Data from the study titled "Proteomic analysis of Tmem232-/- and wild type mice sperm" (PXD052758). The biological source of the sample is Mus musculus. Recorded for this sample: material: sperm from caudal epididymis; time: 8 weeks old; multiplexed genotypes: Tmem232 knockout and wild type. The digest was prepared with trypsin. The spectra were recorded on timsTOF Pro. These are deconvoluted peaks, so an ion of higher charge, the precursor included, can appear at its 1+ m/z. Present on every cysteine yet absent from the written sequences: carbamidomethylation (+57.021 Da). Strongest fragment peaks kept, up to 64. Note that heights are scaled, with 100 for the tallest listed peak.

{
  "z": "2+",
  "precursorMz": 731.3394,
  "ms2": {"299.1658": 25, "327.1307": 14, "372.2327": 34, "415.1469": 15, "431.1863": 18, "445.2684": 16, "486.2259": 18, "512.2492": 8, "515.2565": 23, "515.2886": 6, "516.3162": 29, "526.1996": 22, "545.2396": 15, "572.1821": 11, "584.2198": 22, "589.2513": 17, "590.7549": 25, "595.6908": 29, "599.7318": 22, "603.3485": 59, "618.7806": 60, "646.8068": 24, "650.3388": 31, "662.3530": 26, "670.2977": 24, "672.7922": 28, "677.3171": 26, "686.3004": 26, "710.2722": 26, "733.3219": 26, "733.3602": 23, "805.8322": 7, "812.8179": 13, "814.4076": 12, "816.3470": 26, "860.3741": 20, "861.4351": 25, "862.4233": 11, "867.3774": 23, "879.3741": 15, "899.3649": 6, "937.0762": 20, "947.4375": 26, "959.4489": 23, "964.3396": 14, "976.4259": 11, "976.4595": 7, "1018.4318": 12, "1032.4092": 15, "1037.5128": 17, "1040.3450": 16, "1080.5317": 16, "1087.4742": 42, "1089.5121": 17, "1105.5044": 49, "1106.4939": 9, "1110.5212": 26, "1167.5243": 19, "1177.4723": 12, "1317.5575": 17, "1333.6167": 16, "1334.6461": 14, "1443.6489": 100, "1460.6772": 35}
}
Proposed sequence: QEVEDEESAGQLK
Certainty: very high, 99%
Molecular formula: C59H96N16O27 | Mass error: +0.8 ppm | Backbone bonds with an ion: 6 of 12 | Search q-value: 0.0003 | Protein match: Nesprin-2 (Syne2, Q6ZWQ0) | Taxon: Mus musculus | Precursor neutral mass: 1460.664 Da
Annotated peaks: 603.3485 y6, 1105.5044 y10, 516.3162 y5, 861.4351 y8, 584.2198 b5-NH3, 486.2259 b4, 1333.6167 y12, 976.4595 y9